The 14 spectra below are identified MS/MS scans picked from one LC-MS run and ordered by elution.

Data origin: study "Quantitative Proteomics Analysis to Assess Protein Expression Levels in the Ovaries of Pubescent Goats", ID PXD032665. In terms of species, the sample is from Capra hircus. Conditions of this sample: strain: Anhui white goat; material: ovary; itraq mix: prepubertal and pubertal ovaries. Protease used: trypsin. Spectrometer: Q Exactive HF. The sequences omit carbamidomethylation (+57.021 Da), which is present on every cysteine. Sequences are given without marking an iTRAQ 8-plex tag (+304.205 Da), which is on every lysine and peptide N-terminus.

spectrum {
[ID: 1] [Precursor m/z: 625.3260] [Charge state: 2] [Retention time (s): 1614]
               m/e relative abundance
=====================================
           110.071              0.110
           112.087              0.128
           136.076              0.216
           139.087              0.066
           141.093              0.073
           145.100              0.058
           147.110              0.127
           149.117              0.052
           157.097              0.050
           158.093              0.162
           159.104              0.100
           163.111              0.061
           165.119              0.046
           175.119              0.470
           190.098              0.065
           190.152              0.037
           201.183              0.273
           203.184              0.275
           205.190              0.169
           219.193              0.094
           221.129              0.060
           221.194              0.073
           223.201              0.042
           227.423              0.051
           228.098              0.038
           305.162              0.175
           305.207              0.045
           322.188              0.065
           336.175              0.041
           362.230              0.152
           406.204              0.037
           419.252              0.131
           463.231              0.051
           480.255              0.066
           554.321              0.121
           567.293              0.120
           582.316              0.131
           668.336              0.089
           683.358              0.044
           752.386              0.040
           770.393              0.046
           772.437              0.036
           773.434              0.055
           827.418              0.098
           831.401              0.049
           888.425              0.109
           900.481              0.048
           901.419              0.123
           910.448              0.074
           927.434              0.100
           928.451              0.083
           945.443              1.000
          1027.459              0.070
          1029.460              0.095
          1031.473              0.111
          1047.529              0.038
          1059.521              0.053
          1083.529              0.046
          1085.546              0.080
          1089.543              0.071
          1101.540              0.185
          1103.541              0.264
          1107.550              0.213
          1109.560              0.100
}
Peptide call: GGYTSGTFR (prob. 0.99)
Peak annotations: {"imm(R-NH3)": 112.087, "imm(Y)": 136.076, "y(1)-NH3": 158.093, "y(1)": 175.119, "y(2)-NH3": 305.162, "y(2)": 322.188, "b(1)": 362.230, "y(3)-NH3": 406.204, "b(2)": 419.252, "y(4)-NH3": 463.231, "y(4)": 480.255, "a(3)": 554.321, "y(5)": 567.293, "b(3)": 582.316, "y(6)": 668.336, "b(4)": 683.358, "b(5)-H2O": 752.386, "b(5)": 770.393, "b(6)": 827.418, "y(7)": 831.401, "y(8)": 888.425, "b(7)-H2O": 910.448, "b(7)": 928.451}

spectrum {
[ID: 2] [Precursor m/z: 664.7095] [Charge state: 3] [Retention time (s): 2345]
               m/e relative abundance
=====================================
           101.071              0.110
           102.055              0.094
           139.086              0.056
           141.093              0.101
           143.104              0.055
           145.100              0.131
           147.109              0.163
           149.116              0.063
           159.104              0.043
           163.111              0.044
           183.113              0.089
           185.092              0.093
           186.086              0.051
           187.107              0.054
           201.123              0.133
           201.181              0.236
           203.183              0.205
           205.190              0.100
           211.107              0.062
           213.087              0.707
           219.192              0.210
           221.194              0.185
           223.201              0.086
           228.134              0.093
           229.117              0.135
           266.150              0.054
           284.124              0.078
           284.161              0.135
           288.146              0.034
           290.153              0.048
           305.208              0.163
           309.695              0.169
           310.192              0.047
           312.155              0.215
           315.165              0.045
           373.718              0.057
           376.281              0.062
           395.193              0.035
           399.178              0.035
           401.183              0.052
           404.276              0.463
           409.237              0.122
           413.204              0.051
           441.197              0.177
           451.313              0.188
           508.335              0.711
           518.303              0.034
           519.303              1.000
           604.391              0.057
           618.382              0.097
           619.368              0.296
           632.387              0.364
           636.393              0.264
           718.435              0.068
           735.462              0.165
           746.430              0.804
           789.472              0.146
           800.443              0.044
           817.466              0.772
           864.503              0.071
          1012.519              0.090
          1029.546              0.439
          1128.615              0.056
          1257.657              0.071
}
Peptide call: VDINAPDVEVQGK (prob. 0.99)
Peak annotations: {"imm(Q)": 101.071, "imm(E)": 102.055, "PD-CO internal": 185.092, "NA internal": 186.086, "DI-CO internal": 201.123, "PD internal": 213.087, "IN internal": 228.134, "DI internal": 229.117, "APD internal": 284.124, "whole tag": 305.208, "PDV internal": 312.155, "a(1)": 376.281, "b(1)": 404.276, "PDVE internal": 441.197, "y(1)": 451.313, "y(2)": 508.335, "b(2)": 519.303, "a(3)": 604.391, "y(3)-H2O": 618.382, "y(3)-NH3": 619.368, "b(3)": 632.387, "y(3)": 636.393, "y(4)-NH3": 718.435, "y(4)": 735.462, "b(4)": 746.430, "a(5)": 789.472, "b(5)-NH3": 800.443, "b(5)": 817.466, "y(5)": 864.503, "b(7)-NH3": 1012.519, "b(7)": 1029.546, "b(8)": 1128.615, "b(9)": 1257.657}

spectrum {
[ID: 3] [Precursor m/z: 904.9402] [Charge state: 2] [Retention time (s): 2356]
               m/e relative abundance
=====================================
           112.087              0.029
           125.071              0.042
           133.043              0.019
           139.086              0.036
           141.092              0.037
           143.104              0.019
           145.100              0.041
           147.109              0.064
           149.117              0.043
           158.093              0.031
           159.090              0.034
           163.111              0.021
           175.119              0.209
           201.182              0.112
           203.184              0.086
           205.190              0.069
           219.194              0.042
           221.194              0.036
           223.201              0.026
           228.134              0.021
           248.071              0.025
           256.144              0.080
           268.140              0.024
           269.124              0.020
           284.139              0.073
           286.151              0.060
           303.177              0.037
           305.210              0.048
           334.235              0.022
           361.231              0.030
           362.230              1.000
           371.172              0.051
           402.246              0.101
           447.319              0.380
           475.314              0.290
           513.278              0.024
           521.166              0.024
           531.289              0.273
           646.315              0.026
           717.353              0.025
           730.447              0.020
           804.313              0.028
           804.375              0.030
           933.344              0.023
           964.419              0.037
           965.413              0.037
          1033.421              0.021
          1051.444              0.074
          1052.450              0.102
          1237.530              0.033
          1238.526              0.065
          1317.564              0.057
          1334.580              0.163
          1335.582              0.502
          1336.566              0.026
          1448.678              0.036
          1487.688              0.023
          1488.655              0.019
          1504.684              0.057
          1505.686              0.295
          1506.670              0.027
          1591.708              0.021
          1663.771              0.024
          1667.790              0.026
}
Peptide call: GLPWSCSADEVQR (prob. 0.99)
Peak annotations: {"imm(R-NH3)": 112.087, "imm(C(cam))": 133.043, "y(1)-NH3": 158.093, "imm(W)": 159.090, "y(1)": 175.119, "VQ internal": 228.134, "SC internal": 248.071, "PW-CO internal": 256.144, "PW internal": 284.139, "y(2)-NH3": 286.151, "y(2)": 303.177, "whole tag": 305.210, "a(1)": 334.235, "b(1)": 362.230, "PWS internal": 371.172, "y(3)": 402.246, "a(2)": 447.319, "b(2)": 475.314, "y(4)-H2O": 513.278, "y(4)": 531.289, "y(5)": 646.315, "y(6)": 717.353, "y(7)": 804.375, "y(8)": 964.419, "y(9)": 1051.444, "y(10)": 1237.530, "y(11)-NH3": 1317.564, "y(11)": 1334.580}

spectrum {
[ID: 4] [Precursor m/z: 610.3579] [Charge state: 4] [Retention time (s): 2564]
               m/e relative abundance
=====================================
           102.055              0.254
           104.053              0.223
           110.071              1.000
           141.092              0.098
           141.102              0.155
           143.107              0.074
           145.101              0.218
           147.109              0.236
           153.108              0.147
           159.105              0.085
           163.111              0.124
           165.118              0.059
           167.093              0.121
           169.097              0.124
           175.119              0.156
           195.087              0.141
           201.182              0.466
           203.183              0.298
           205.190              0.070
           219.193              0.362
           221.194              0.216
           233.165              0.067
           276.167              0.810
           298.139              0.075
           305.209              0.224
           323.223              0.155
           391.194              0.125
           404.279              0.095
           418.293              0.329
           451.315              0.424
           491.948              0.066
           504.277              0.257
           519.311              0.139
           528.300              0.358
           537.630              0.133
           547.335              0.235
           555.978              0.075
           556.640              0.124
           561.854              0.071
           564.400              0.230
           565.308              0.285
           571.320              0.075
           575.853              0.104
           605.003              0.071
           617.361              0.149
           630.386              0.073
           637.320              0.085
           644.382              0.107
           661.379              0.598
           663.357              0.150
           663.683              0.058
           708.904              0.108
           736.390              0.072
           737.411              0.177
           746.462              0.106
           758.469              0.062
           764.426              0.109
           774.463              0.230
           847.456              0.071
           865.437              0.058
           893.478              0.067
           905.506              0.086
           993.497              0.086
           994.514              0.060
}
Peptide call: LENLMLDKDGHIK (prob. 0.99)
Peak annotations: {"imm(E)": 102.055, "imm(M)": 104.053, "imm(H)": 110.071, "whole tag": 305.209, "b(1)": 418.293, "y(1)": 451.315, "b(2)": 547.335, "y(2)": 564.400, "b(3)": 661.379, "DKD internal": 663.357, "y(4)": 758.469, "b(4)": 774.463, "b(5)": 905.506}

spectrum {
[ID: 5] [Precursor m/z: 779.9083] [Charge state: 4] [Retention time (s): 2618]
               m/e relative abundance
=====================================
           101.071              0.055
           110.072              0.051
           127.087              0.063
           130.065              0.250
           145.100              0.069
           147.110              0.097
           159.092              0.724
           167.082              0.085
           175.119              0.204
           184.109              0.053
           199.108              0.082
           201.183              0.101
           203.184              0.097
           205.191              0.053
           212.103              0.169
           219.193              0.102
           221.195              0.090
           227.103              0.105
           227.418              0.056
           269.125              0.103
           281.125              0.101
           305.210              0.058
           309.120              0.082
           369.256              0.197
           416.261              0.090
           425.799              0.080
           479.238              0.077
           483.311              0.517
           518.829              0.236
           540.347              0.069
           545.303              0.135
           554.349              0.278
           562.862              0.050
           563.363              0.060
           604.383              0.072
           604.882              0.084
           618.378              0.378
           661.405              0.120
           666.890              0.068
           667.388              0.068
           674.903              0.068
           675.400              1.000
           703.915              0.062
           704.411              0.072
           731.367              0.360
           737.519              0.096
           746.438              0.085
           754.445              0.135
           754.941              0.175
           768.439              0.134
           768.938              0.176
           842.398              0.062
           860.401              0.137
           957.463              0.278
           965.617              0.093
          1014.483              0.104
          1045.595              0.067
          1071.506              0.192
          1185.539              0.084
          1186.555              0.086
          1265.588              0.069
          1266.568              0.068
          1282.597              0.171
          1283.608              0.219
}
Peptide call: KIDAAQNWLADPNGGPEGEEQIR (prob. 0.99)
Peak annotations: {"imm(Q)": 101.071, "imm(W)": 159.092, "y(1)": 175.119, "PN-CO internal": 184.109, "PE-CO internal": 199.108, "PN internal": 212.103, "PE internal": 227.103, "PNG internal": 269.125, "whole tag": 305.210, "b(1)++": 369.256, "y(3)": 416.261, "b(2)++": 425.799, "y(8)++": 479.238, "b(3)++": 483.311, "b(4)++": 518.829, "y(4)": 545.303, "b(5)++": 554.349, "b(6)++": 618.378, "b(7)-NH3++": 666.890, "b(7)-NH3++ isotope": 667.388, "b(7)++": 675.400, "y(6)": 731.367, "b(1)": 737.519, "b(8)++": 768.439, "b(8)++ isotope": 768.938, "y(7)-H2O": 842.398, "y(7)": 860.401, "y(8)": 957.463, "b(3)": 965.617, "y(9)": 1014.483, "y(10)": 1071.506, "y(11)": 1185.539, "y(12)-NH3": 1265.588, "y(12)": 1282.597, "y(12) isotope": 1283.608}

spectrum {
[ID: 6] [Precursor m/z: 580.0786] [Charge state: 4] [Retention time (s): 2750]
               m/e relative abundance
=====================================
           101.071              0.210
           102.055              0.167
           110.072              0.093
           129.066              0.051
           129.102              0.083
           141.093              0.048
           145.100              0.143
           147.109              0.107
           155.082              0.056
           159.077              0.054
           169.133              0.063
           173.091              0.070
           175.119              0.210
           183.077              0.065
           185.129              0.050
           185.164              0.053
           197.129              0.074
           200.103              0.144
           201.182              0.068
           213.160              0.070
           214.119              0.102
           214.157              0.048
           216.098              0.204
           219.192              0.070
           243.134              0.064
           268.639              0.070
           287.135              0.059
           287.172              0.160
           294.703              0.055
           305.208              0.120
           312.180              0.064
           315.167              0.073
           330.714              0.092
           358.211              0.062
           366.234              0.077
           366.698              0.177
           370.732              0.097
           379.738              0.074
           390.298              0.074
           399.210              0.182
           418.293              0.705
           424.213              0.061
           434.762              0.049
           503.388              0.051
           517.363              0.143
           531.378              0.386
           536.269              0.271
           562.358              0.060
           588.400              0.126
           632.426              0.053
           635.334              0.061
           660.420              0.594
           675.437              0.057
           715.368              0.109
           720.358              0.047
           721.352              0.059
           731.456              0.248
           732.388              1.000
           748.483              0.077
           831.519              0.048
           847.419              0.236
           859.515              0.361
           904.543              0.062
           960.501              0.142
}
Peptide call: LLEAQIATGGVIDPVHSHR (prob. 0.99)
Peak annotations: {"imm(Q)": 101.071, "imm(E)": 102.055, "imm(H)": 110.072, "AT-H2O internal": 155.082, "TG internal": 159.077, "PV-CO internal": 169.133, "AT internal": 173.091, "y(1)": 175.119, "IA internal": 185.129, "VI-CO internal": 185.164, "PV internal": 197.129, "AQ internal": 200.103, "VI internal": 213.160, "GGV internal": 214.119, "TGG internal": 216.098, "LE internal": 243.134, "y(4)++": 268.639, "ATGG internal": 287.135, "y(2)": 312.180, "TGGV internal": 315.167, "y(6)++": 366.698, "a(1)": 390.298, "y(3)": 399.210, "b(1)": 418.293, "y(7)++": 424.213, "a(2)": 503.388, "b(2)": 531.378, "y(4)": 536.269, "a(3)": 632.426, "y(5)": 635.334, "b(3)": 660.420, "y(6)-NH3": 715.368, "b(4)": 731.456, "y(6)": 732.388, "a(5)": 831.519, "y(7)": 847.419, "b(5)": 859.515, "y(8)": 960.501}

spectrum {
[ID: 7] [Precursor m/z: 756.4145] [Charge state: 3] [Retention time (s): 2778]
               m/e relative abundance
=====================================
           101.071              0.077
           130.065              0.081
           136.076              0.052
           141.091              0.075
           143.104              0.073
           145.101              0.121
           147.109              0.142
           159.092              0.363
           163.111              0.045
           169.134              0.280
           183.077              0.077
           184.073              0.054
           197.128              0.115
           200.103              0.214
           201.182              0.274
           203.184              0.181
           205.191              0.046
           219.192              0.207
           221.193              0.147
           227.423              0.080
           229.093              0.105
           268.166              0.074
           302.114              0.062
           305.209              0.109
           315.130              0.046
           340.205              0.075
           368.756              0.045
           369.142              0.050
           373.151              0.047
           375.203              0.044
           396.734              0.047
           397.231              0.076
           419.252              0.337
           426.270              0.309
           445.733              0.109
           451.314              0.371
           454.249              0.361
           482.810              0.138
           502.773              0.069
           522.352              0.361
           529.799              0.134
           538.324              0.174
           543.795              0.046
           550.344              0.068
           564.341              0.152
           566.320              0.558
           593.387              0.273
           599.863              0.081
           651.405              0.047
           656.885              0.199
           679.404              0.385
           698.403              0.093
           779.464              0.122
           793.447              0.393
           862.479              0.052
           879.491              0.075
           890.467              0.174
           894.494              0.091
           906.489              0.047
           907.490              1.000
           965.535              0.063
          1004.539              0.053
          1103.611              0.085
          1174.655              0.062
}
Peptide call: NFINNPVAQADWAAK (prob. 0.99)
Peak annotations: {"imm(Q)": 101.071, "imm(W)": 159.092, "PV-CO internal": 169.134, "PV internal": 197.128, "AQ internal": 200.103, "NN internal": 229.093, "PVA internal": 268.166, "DW internal": 302.114, "whole tag": 305.209, "QAD internal": 315.130, "ADW internal": 373.151, "FIN internal": 375.203, "b(1)": 419.252, "y(1)": 451.314, "y(2)": 522.352, "a(2)": 538.324, "b(2)": 566.320, "y(3)": 593.387, "a(3)": 651.405, "b(3)": 679.404, "y(4)": 779.464, "b(4)": 793.447, "a(5)": 879.491, "b(5)-NH3": 890.467, "y(5)": 894.494, "b(5)": 907.490, "y(6)": 965.535, "b(6)": 1004.539, "b(7)": 1103.611, "b(8)": 1174.655}

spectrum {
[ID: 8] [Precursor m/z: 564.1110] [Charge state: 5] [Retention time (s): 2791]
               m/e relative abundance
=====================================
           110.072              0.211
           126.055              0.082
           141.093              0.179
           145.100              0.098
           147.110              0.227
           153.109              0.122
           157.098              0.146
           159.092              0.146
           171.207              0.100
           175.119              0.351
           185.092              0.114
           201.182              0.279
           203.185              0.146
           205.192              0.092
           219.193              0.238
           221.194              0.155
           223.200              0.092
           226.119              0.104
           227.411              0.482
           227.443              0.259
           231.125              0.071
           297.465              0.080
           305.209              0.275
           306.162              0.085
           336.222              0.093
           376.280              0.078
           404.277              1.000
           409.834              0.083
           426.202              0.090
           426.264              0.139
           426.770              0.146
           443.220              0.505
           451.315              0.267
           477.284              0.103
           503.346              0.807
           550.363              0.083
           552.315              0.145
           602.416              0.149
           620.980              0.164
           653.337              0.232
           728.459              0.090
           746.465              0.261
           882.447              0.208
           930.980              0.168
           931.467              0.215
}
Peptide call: VVVSGLPPSGSWQDLKDHMR (prob. 0.99)
Peak annotations: {"imm(H)": 110.072, "PS-CO internal": 157.098, "imm(W)": 159.092, "y(1)": 175.119, "PS internal": 185.092, "whole tag": 305.209, "y(2)": 306.162, "a(1)": 376.280, "b(1)": 404.277, "y(3)": 443.220, "b(2)": 503.346, "y(6)++": 552.315, "b(3)": 602.416, "y(13)+++": 620.980, "y(14)+++": 653.337, "b(5)-H2O": 728.459, "b(5)": 746.465, "y(12)++": 882.447, "y(13)++": 930.980}

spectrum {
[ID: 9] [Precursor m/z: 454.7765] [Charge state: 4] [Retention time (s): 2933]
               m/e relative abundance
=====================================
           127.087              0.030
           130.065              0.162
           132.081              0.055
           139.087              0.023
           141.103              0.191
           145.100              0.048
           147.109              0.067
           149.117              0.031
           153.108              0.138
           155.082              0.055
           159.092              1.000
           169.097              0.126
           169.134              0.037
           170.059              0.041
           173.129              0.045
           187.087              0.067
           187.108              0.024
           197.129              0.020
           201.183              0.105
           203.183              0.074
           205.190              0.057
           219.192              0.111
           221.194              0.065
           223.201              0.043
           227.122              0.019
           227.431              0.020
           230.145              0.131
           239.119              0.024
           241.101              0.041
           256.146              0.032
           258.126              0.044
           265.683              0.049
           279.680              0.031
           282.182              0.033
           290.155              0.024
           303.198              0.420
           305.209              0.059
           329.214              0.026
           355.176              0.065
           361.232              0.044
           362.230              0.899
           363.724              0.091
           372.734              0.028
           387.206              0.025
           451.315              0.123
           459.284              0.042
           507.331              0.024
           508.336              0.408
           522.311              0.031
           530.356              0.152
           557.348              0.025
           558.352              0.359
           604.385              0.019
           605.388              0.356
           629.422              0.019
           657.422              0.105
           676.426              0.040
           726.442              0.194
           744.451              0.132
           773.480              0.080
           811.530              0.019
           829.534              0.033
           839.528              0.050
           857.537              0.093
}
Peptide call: GPVVSLWPAPGK (prob. 0.99)
Peak annotations: {"PG-CO internal": 127.087, "PG internal": 155.082, "imm(W)": 159.092, "PA internal": 169.097, "PV-CO internal": 169.134, "VS internal": 187.108, "PV internal": 197.129, "y(3)++": 303.198, "whole tag": 305.209, "WPA internal": 355.176, "b(1)": 362.230, "y(1)": 451.315, "b(2)": 459.284, "y(2)": 508.336, "a(3)": 530.356, "b(3)": 558.352, "y(3)": 605.388, "a(4)": 629.422, "b(4)": 657.422, "y(4)": 676.426, "b(5)-H2O": 726.442, "b(5)": 744.451, "y(5)": 773.480, "b(6)-H2O": 839.528, "b(6)": 857.537}

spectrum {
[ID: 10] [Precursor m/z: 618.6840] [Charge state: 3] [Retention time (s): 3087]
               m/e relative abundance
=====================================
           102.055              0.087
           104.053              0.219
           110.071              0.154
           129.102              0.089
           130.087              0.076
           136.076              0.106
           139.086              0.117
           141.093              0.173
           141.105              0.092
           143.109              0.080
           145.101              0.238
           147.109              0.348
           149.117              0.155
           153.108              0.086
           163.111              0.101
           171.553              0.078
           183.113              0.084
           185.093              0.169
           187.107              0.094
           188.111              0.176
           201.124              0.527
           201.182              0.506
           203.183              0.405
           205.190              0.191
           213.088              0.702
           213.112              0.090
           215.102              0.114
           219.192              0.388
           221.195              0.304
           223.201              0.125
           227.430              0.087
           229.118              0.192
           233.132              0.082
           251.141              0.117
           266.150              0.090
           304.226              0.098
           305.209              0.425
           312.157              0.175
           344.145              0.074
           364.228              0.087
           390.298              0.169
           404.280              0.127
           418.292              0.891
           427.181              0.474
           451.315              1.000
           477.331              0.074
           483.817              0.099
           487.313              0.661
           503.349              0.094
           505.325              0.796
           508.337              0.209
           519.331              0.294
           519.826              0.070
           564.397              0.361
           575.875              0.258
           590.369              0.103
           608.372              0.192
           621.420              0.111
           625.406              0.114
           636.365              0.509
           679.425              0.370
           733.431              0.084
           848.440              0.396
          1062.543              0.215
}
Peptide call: ISMPDVDLDLK (prob. 0.99)
Peak annotations: {"imm(M)": 104.053, "whole tag": 305.209, "DLD internal": 344.145, "a(1)": 390.298, "b(1)": 418.292, "PDVD internal": 427.181, "y(1)": 451.315, "a(2)": 477.331, "b(2)-H2O": 487.313, "b(2)": 505.325, "y(2)": 564.397, "a(3)": 608.372, "b(3)": 636.365, "y(3)": 679.425, "b(5)": 848.440, "b(7)": 1062.543}

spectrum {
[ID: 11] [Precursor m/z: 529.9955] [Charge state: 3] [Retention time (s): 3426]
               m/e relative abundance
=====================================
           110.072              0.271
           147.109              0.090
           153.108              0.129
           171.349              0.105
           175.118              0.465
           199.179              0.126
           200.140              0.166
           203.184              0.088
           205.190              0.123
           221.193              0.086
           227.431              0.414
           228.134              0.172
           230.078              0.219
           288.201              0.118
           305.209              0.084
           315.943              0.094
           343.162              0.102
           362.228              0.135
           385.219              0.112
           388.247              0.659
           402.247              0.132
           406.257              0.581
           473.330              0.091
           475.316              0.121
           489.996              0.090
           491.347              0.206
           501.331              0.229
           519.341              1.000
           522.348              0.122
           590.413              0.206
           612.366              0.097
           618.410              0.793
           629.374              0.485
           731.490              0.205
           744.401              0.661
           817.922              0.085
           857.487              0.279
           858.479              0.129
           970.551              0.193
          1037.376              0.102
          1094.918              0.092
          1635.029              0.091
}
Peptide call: TLVLLDNLNLR (prob. 0.99)
Peak annotations: {"y(1)": 175.118, "NL-CO internal": 200.140, "NL internal": 228.134, "DN internal": 230.078, "y(2)": 288.201, "whole tag": 305.209, "LDN internal": 343.162, "y(3)-NH3": 385.219, "y(3)": 402.247, "b(1)": 406.257, "a(2)": 491.347, "b(2)-H2O": 501.331, "b(2)": 519.341, "a(3)": 590.413, "b(3)": 618.410, "y(5)": 629.374, "b(4)": 731.490, "y(6)": 744.401, "y(7)": 857.487, "y(8)": 970.551}

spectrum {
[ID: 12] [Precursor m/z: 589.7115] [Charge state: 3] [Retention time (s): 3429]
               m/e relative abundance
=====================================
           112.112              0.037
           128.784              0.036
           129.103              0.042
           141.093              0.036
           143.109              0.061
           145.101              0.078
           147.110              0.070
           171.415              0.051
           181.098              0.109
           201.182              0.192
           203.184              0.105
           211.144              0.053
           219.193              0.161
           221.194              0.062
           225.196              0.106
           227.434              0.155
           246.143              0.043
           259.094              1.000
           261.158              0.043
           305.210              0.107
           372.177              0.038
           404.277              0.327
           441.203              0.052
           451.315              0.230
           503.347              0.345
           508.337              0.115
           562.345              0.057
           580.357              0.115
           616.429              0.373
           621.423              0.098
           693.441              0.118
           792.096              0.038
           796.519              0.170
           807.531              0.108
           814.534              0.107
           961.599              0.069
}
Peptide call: VVLPTFILEK (prob. 0.99)
Peak annotations: {"whole tag": 305.210, "b(1)": 404.277, "y(1)": 451.315, "b(2)": 503.347, "y(2)-H2O": 562.345, "y(2)": 580.357, "b(3)": 616.429, "y(3)": 693.441, "b(5)-H2O": 796.519, "b(5)": 814.534, "b(6)": 961.599}

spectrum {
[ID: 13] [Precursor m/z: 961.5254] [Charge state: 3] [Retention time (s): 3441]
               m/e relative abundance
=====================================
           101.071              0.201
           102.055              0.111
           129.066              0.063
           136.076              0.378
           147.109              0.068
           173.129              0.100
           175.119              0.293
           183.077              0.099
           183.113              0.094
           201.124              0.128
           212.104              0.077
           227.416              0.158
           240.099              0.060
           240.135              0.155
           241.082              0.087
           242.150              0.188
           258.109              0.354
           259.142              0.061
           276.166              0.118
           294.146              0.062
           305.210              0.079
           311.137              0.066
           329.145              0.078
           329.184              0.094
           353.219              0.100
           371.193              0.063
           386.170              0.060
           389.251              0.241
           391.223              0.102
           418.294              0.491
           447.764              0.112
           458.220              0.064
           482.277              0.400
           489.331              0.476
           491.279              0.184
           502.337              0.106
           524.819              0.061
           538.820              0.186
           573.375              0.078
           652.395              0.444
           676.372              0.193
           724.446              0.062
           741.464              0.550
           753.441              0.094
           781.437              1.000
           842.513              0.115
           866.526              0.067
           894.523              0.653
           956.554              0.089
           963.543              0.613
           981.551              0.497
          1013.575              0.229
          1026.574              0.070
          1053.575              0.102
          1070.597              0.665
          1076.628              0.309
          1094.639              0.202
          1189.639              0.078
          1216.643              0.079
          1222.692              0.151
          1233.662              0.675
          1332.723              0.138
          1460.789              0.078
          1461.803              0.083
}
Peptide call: LAYEISLQEAGAVYGGNTPAAILTR (prob. 0.99)
Peak annotations: {"imm(Q)": 101.071, "imm(E)": 102.055, "AG internal": 129.066, "imm(Y)": 136.076, "IS-CO internal": 173.129, "y(1)": 175.119, "IS-H2O internal": 183.113, "IS internal": 201.124, "QE-H2O internal": 240.099, "PAA internal": 240.135, "LQ internal": 242.150, "QE internal": 258.109, "y(2)-NH3": 259.142, "y(2)": 276.166, "QEA-H2O internal": 311.137, "QEA internal": 329.145, "SLQ internal": 329.184, "PAAI internal": 353.219, "LQE internal": 371.193, "QEAG internal": 386.170, "y(3)": 389.251, "b(1)": 418.294, "b(2)": 489.331, "y(4)": 502.337, "y(5)": 573.375, "b(3)": 652.395, "y(7)-NH3": 724.446, "y(7)": 741.464, "a(4)": 753.441, "b(4)": 781.437, "y(8)": 842.513, "a(5)": 866.526, "b(5)": 894.523, "y(9)": 956.554, "b(6)-H2O": 963.543, "b(6)": 981.551, "y(10)": 1013.575, "y(11)-NH3": 1053.575, "y(11)": 1070.597, "b(7)-H2O": 1076.628, "b(7)": 1094.639, "y(12)-NH3": 1216.643, "b(8)": 1222.692, "y(12)": 1233.662, "y(13)": 1332.723, "y(15)": 1460.789, "b(11)-H2O": 1461.803}

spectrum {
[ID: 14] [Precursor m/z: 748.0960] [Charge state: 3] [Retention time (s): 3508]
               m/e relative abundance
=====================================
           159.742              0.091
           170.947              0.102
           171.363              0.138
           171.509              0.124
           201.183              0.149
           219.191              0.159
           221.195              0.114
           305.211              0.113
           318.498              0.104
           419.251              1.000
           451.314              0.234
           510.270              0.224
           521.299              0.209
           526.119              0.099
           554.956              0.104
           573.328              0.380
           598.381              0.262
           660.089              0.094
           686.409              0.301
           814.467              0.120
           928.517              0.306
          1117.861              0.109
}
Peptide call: NPGLQNLLLDDFFK (prob. 0.99)
Peak annotations: {"whole tag": 305.211, "b(1)": 419.251, "y(1)": 451.314, "b(3)": 573.328, "y(2)": 598.381, "b(4)": 686.409, "b(5)": 814.467, "b(6)": 928.517}